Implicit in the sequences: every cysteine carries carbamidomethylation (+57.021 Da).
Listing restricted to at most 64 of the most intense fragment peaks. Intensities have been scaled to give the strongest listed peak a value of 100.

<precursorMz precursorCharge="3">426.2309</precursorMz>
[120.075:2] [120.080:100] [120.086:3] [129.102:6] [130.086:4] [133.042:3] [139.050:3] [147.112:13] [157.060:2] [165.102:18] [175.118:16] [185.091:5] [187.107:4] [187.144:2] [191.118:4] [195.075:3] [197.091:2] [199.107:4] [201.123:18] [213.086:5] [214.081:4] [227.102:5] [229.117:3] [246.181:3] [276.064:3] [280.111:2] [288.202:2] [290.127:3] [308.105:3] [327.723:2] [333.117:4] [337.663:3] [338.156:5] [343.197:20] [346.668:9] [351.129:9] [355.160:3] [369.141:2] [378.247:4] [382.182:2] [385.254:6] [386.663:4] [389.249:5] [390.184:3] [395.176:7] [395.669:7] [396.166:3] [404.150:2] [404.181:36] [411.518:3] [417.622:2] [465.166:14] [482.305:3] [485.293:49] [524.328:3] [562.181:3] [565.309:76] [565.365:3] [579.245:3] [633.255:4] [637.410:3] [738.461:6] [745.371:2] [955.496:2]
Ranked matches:
#1 FCDVTLRPLR 99%
Mods: only the fixed ones
Formula: C56H93N17O15S
Calculated mass: 1275.6758 Da
Precursor error: -3.8 ppm
Explained intensity: 53%
Taxon: Nitrososphaera viennensis
Measured neutral mass: 1275.671 Da
Peak labels:
- 120.080: Imm-F
- 565.309: y9²⁺
- 485.293: y8²⁺
- 201.123: int(VT)
- 175.118: y1
- 385.254: y3
- 738.461: y6-NH3
- 378.247: y6²⁺
- 276.064: int(CD)
- 637.410: y5-NH3
- 308.105: b2
- 133.042: Imm-C(cam)
- 524.328: y4-NH3
- 288.202: y2
- 327.723: y5²⁺
- 280.111: a2

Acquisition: The origin of the sample is Nitrososphaera viennensis EN76. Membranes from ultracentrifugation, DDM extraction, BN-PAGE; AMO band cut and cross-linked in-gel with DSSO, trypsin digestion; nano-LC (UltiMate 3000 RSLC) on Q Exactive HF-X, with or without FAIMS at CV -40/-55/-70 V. Sample conditions: strain: EN76; material: membrane protein complex (ammonia monooxygenase band); treatment: DSSO cross-linking; medium: freshwater medium with ammonium chloride and pyruvate, continuous culture; extract: DDM membrane extract, BN-PAGE band 7. The peptides come from proteins digested with trypsin. Frag. method: HCD.